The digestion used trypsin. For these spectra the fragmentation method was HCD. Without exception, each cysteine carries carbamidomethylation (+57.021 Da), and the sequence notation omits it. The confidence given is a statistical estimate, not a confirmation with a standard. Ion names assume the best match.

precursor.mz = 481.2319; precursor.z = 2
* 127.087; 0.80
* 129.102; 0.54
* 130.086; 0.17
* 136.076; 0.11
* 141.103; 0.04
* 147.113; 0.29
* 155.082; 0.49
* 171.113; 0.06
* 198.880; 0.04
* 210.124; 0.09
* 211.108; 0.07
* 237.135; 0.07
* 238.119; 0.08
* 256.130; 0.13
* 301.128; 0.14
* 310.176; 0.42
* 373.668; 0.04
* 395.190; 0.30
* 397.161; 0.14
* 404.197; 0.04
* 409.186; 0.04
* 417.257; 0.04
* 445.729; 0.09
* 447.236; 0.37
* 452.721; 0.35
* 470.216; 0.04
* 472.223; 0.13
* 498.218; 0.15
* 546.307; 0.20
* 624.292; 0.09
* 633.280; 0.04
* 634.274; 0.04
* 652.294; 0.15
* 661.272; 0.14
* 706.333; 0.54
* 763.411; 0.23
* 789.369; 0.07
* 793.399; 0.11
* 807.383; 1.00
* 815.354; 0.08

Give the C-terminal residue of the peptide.
That is lysine (K).

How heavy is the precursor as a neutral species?
Computed: 960.449 Da. Method: (m/z − 1.00728) × 2.

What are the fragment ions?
[(147.113, "y1 +K"), (310.176, "y2 +Y"), (447.236, "y3 +H"), (546.307, "y4 +V"), (706.333, "y5 +C"), (807.383, "y6 +T"), (404.197, "y6^2"), (452.721, "y7^2 +P"), (155.082, "b2 +GP"), (256.130, "b3 +T"), (652.294, "b6 +CVH"), (815.354, "b7 +Y"), (129.102, "y1-H2O"), (130.086, "y1-NH3"), (789.369, "y6-H2O"), (395.190, "y6-H2O^2"), (238.119, "b3-H2O"), (634.274, "b6-H2O"), (127.087, "a2"), (624.292, "a6"), (472.223, "prec-H2O^2"), (237.135, "int. VH"), (301.128, "int. HY"), (136.076, "imm(Y)")]

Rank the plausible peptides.
GPTCVHYK
ID confidence: secure
Other possibilities: -